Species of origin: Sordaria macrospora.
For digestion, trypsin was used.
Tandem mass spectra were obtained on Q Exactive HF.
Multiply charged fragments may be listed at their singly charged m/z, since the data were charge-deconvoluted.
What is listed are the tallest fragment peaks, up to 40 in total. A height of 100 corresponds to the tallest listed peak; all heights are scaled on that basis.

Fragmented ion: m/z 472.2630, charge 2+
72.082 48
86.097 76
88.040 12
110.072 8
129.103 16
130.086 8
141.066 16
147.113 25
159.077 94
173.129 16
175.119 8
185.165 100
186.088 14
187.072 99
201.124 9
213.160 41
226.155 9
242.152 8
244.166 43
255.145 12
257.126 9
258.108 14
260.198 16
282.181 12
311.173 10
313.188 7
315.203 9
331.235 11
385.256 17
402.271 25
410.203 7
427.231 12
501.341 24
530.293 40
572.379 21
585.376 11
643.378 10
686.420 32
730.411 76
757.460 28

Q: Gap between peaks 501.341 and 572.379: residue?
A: The residue mass of alanine (A) is 71.037, which matches the gap of 71.038.

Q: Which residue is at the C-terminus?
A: That is lysine (K).

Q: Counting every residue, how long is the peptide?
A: Residue count: 10.

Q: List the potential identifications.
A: DAANAVAAIK - 99%

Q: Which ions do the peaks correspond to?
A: {"immonium V": 72.082, "immonium L/I": 86.097, "a1": 88.040, "y1-H2O": 129.103, "y1-NH3": 130.086, "y1": 147.113, "a2": 159.077, "int(AN)": 186.088, "b2": 187.072, "int(AVA)": 242.152, "int(AAN)": 257.126, "b3": 258.108, "y2": 260.198, "int(AVAA)": 313.188, "y3": 331.235, "y4": 402.271, "y5": 501.341, "y6": 572.379, "y7": 686.420, "y8": 757.460}

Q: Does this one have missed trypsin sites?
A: No missed cleavages.